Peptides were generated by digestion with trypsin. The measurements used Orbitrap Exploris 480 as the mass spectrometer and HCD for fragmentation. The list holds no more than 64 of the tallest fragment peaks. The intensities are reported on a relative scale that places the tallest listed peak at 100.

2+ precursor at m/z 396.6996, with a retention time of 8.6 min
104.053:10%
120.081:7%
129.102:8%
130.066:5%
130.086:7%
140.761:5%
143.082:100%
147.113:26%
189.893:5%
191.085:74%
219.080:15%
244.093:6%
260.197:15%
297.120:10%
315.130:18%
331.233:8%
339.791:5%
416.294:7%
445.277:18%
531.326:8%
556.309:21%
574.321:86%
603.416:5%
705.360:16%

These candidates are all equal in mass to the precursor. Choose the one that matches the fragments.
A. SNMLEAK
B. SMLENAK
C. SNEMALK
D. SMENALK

The answer is SMENALK, option D. Ion matches (b and y): 2 for A, 4 for B, 4 for C and 7 for D.

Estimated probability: 99%
Peaks accounted for:
| m/z | ion |
|---|---|
| 147.113 | y1 |
| 260.197 | y2 |
| 331.233 | y3 |
| 445.277 | y4 |
| 574.321 | y5 |
| 705.360 | y6 |
| 219.080 | b2 |
| 129.102 | y1-H2O |
| 130.086 | y1-NH3 |
| 556.309 | y5-H2O |
| 191.085 | a2 |
| 244.093 | int(EN) |
| 297.120 | int(ENA-H2O) |
| 315.130 | int(ENA) |
| 104.053 | imm(M) |